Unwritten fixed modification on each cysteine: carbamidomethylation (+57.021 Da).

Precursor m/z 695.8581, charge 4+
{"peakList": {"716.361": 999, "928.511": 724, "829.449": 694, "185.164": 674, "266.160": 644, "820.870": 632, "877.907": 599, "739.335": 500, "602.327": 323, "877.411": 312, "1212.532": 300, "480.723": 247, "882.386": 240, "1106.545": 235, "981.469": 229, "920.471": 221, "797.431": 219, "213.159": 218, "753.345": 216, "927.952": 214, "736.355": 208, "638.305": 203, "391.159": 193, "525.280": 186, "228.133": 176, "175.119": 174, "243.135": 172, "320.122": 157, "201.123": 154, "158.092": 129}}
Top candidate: HKPEYTPHVDTGDYIVVINAEQVR
Estimated confidence: 90%
Other possibilities: -
Modified residues: none; Formula: C124H190N34O39; Matched intensity: 67%; From protein: Large ribosomal subunit protein uL13 (rplM, Q9HVY2); Protein positions: 40-63; Protein's organism: Pseudomonas aeruginosa; Precursor neutral mass: 2779.403 Da; Residues whose order the peaks leave open: H1-K2, P3-D13, A20-V23
Identified fragments: y6 716.36, y8 928.51, y7 829.45, int IV-CO 185.16, b2 266.16, b14++ 820.87, b15++ iso1 877.91, b13++ 739.34, y5 602.33, b15++ 877.41, int IV 213.16, int IN 228.13, y1 175.12, y1-NH3 158.09

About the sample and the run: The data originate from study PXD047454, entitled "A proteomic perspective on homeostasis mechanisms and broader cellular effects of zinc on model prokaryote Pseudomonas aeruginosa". This sample is of Pseudomonas aeruginosa PAO1 origin. The sample: material: cells; medium: M9 minimal medium; time: 16 h (mid-log phase). Protease for the digest: trypsin. Instrument | Q Exactive.